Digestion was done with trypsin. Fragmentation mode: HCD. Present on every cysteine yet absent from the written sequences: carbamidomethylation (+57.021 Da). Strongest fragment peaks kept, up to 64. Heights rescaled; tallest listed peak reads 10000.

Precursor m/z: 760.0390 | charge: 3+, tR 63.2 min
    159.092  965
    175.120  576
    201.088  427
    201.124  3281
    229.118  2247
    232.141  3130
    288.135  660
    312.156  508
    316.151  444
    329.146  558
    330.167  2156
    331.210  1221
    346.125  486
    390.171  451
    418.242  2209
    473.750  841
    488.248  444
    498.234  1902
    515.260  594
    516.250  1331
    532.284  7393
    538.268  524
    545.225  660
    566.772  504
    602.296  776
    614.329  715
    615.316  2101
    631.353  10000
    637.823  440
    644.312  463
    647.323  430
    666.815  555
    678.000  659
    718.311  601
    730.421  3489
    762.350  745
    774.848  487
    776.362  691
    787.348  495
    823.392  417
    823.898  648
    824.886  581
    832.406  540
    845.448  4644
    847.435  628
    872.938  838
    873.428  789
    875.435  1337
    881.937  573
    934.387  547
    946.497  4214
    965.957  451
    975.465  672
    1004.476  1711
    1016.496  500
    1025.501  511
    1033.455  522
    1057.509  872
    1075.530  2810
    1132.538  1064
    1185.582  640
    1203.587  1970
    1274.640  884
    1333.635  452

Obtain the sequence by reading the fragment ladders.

The precursor is at m/z 760.0390, its charge is 3+, and its neutral mass is 2277.095 Da.

y ladder, read from the C-terminal end, beginning with water plus a proton (19.018):
y1 175.120: +156.102 = R
y2 232.141: +57.021 = G
y3 331.210: +99.069 = V
y4 418.242: +87.032 = S
y5 532.284: +114.042 = N
y6 631.353: +99.069 = V
y7 730.421: +99.068 = V
y8 845.448: +115.027 = D
y9 946.497: +101.049 = T
y ion 1274.640: +328.143 = a gap, not read here
MH+ - last y ion: 1003.46 = a gap, not read here

b series, read from the N-terminus, starting from a proton (1.007):
b2 229.118: +228.111 = a gap that could be D + L/I, or E + V, or M + P
b3 330.167: +101.049 = T
b4 516.250: +186.083 = W
b5 615.316: +99.066 = V
b6 762.350: +147.034 = M(+15.99)
b7 875.435: +113.085 = L/I
b8 1004.476: +129.041 = E
b ion 1132.538: +128.062 = a gap that could be Q, or A + G

Joining the ladders at b 1132.538 and y 946.497: 200.07 = a gap that could be A + E

So far the sequence reads [228.111 Da]TWVM(+15.99)LE[128.062 Da][200.07 Da]TDVVNSVGR, with masses in place of the unread parts. L stands for leucine or isoleucine, which have the same mass.

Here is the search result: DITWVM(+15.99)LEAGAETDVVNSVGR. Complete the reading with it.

DI weighs 228.111, for the gap of 228.111.
AG weighs 128.059, for the gap of 128.062.
AE weighs 200.080, for the gap of 200.07.
Its calculated mass is 2277.095 Da, and the precursor gives 2277.095.

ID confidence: firm
Annotation: 159.092: W immonium | 175.120: y1 | 201.088: internal EA | 201.124: a2 | 229.118: b2 | 232.141: y2 | 288.135: internal TW | 312.156: b3-H2O | 316.151: internal TDV | 329.146: internal EAGA | 330.167: b3 | 331.210: y3 | 346.125: internal ETD | 390.171: internal M(+15.99)LE | 418.242: y4 | 473.750: y9²⁺ | 488.248: a4 | 498.234: b4-H2O | 515.260: y5-NH3 | 516.250: b4 | 532.284: y5 | 538.268: y10²⁺ | 602.296: y12²⁺ | 614.329: y6-NH3 | 615.316: b5 | 631.353: y6 | 637.823: y13²⁺ | 730.421: y7 | 762.350: b6 | 823.392: y16-H2O²⁺ | 823.898: y16-NH3²⁺ | 832.406: y16²⁺ | 845.448: y8 | 847.435: a7 | 872.938: y17-H2O²⁺ | 873.428: y17-NH3²⁺ | 875.435: b7 | 881.937: y17²⁺ | 946.497: y9 | 1004.476: b8 | 1016.496: y19-H2O²⁺ | 1025.501: y19²⁺ | 1057.509: b9-H2O | 1132.538: b10 | 1274.640: y13